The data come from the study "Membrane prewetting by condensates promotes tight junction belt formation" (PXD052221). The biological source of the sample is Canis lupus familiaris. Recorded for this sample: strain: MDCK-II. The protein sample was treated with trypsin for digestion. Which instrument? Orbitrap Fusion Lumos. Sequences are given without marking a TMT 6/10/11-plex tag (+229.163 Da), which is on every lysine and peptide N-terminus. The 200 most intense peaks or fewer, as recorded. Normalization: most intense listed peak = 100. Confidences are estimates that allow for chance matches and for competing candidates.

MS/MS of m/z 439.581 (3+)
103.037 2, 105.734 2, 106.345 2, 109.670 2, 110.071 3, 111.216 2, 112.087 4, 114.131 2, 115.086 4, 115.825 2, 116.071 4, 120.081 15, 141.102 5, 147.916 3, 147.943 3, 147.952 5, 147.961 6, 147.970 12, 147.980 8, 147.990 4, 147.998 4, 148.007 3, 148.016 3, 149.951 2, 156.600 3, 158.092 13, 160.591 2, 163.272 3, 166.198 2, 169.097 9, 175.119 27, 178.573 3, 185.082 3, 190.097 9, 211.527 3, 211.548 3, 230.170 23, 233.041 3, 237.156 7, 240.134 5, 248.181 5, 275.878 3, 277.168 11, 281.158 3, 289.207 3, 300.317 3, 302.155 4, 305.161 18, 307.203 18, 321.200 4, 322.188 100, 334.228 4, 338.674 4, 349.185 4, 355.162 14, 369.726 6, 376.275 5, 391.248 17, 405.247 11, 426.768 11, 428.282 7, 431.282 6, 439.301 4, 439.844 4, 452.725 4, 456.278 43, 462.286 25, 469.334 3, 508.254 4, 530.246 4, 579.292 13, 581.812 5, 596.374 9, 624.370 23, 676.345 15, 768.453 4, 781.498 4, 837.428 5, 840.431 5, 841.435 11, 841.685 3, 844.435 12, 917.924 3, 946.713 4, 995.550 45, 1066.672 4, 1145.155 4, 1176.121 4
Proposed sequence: SRPAPAADFR (99%)
Theoretical neutral mass: 1315.7200 Da; Intensity explained: 58%
Annotation: 112.087 -> immonium R-NH3; 120.081 -> immonium F; 141.102 -> PA-CO internal; 158.092 -> y1-NH3; 169.097 -> PA internal; 175.119 -> y1; 230.170 -> cleaved tag; 237.156 -> b2^2+; 240.134 -> APA internal; 277.168 -> b3-NH3^2+; 289.207 -> a1; 305.161 -> y2-NH3; 321.200 -> b4^2+; 322.188 -> y2; 338.674 -> y6^2+; 355.162 -> PAAD internal; 369.726 -> b5^2+; 405.247 -> b6^2+; 456.278 -> b2-NH3; 508.254 -> y4; 579.292 -> y5; 624.370 -> b4-NH3; 676.345 -> y6; 844.435 -> y8; 995.550 -> b8